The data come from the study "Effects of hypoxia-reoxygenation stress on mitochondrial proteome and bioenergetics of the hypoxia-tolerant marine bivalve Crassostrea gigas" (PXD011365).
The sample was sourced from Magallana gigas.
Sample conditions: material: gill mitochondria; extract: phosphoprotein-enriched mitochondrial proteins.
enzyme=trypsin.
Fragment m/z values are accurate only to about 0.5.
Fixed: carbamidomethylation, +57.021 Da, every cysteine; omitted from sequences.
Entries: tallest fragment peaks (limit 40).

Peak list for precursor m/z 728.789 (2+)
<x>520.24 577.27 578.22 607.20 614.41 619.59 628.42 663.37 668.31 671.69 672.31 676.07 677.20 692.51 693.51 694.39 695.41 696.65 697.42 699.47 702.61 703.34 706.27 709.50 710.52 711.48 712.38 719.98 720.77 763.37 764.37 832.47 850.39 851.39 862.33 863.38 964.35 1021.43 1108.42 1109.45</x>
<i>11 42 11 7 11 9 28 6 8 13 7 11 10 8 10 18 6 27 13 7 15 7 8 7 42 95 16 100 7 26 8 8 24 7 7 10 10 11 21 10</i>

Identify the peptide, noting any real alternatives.
NSM(ox)SGNSWGSEER (99%)

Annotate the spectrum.
520.24 y4+ | 577.27 y5+ | 763.37 y6+ | 850.39 y7+ | 964.35 y8+ | 1021.43 y9+ | 1108.42 y10+ | 628.42 y11++ | 671.69 y12++ | 607.20 b6+ | 694.39 b7+ | 832.47 y7-H2O+ | 862.33 b8-H2O+ | 863.38 b8-NH3+ | 719.98 parent-H2O++ | 578.22 y5+ isotope | 695.41 b7+ isotope | 764.37 y6+ isotope | 851.39 y7+ isotope | 1109.45 y10+ isotope

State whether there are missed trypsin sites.
Zero missed sites.

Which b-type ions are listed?
b6 and b7.

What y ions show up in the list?
y4, y5, y6, y7, y8, y9, y10, y11 and y12.

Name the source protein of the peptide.
Galectin (A0A8W8LC26), residues 239 to 251; number of other genes with the same peptide: 1.